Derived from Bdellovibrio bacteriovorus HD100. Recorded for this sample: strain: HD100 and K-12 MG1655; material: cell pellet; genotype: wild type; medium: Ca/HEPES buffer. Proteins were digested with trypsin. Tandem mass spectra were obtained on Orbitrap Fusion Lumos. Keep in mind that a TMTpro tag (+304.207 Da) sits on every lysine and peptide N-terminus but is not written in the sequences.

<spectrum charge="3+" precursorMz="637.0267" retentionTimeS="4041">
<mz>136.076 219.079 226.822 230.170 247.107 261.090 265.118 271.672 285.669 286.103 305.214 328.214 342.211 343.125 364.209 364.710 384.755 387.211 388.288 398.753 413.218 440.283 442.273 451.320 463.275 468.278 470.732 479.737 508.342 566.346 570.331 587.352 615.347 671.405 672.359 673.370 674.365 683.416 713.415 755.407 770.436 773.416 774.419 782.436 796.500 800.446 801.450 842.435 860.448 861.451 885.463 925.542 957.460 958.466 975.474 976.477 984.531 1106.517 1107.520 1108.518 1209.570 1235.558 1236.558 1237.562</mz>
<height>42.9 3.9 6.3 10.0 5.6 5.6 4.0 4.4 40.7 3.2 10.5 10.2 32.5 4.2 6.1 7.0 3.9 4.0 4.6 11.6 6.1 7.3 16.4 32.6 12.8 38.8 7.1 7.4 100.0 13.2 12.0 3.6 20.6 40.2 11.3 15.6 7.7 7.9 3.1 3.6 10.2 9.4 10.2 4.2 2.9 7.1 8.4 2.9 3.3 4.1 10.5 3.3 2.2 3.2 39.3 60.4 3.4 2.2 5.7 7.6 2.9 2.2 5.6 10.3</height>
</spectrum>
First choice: HQLLEVDGFDK - confident, 99%
Calculated monoisotopic mass: 1908.0602 Da
Bonds covered: 10 of 10
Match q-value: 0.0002
Protein match: Phenol 2-monooxygenase (Bd2437, Q6MKF7)
Residues: 221-231
Organism: Bdellovibrio bacteriovorus
Measured neutral mass: 1908.058 Da
Residues whose order the peaks leave open: none
Matched peaks: b2++ 285.669; whole tag 305.214; b3++ 342.211; b4++ 398.753; b1+ 442.273; y1+ 451.320; b5++ 463.275; y2+ 566.346; b2+ 570.331; b3+ 683.416; y3+ 713.415; y4+ 770.436; b4+ 796.500; y5+ 885.463; b5+ 925.542; y6+ 984.531
Probably mixed in: YFGTSDMEYGK (3+), giving y2+ 508.342; b2+ 615.347; y3+ 671.405; b4+ 773.416; y4+ 800.446; b5+ 860.448; b6+ 975.474; b7+ 1106.517; b8+ 1235.558